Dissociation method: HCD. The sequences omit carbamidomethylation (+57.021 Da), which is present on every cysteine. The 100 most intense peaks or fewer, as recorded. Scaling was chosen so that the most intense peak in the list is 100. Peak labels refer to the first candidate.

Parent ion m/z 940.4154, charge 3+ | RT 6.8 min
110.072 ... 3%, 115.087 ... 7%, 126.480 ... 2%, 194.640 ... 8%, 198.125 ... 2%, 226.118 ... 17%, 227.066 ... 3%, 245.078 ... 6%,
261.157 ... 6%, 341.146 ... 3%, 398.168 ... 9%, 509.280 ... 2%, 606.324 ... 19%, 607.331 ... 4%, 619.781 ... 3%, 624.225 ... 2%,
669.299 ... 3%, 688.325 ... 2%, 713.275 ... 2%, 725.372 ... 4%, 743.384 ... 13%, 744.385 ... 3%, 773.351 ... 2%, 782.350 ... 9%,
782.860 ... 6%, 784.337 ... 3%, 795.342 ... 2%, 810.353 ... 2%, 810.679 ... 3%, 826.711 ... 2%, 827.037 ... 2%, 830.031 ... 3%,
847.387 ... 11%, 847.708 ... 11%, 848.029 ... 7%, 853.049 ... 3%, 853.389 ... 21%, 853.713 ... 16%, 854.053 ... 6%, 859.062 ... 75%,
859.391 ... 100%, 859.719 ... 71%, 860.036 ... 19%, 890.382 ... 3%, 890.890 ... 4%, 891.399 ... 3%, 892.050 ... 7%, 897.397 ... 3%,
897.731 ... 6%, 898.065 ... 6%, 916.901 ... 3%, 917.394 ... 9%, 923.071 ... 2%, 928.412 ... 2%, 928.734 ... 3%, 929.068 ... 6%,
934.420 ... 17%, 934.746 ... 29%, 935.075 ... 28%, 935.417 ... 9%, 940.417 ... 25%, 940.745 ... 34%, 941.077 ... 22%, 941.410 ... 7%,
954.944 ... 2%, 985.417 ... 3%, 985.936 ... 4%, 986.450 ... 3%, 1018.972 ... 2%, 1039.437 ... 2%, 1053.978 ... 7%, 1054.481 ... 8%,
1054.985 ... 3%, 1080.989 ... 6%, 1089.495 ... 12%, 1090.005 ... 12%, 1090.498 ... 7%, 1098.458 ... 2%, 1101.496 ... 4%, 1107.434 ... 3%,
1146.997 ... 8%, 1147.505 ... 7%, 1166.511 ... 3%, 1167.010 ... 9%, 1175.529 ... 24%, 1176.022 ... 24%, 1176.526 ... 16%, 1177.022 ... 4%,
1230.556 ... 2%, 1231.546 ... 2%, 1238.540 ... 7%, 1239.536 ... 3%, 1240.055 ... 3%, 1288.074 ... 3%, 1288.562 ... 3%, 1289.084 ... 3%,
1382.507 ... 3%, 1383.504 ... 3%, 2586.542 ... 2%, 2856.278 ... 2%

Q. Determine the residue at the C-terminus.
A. Lysine (K)

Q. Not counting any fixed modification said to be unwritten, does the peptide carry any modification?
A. No, none.

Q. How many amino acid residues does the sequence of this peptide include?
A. It contains 25 residues.

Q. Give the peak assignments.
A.
y2: 261.157
y4: 509.280
y5: 606.324
y6: 743.384
y8: 986.450
y9: 1101.496
y10: 1238.540
y10 2+: 619.781
y13 2+: 782.350
y15 2+: 890.382
y18 2+: 1053.978
y19 2+: 1089.495
y20 2+: 1146.997
y21 2+: 1175.529
y22 3+: 826.711
y23 2+: 1288.074
y23 3+: 859.062
y24 3+: 897.397
b2: 245.078
b7: 713.275
b17 2+: 917.394
y6-H2O: 725.372
y13-H2O 2+: 773.351
y19-NH3 2+: 1080.989
y21-H2O 2+: 1166.511
y21-NH3 2+: 1167.010
y22-H2O 2+: 1230.556
b2-H2O: 227.066
b6-H2O: 624.225
b20-H2O 2+: 1098.458
precursor-H2O 3+: 934.420
precursor 3+: 940.417
internal-DPQ: 341.146
internal-DPQG: 398.168
imm H: 110.072
y5 M+1: 607.331
y6 M+1: 744.385
y23 3+ M+1: 859.391
y23 3+ M+2: 859.719
y15 2+ M+1: 890.890
y15 2+ M+2: 891.399
y24 3+ M+1: 897.731
y24 3+ M+2: 898.065
precursor 3+ M+1: 940.745
precursor 3+ M+2: 941.077
precursor 3+ M+3: 941.410
y18 2+ M+1: 1054.481
y18 2+ M+2: 1054.985
y19 2+ M+1: 1090.005
y19 2+ M+2: 1090.498
y20 2+ M+1: 1147.505
y21 2+ M+1: 1176.022
y21 2+ M+2: 1176.526
y21 2+ M+3: 1177.022
y10 M+1: 1239.536

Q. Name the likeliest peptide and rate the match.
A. EDPQGDAAQKTDTSHHDQDHPTFNK, high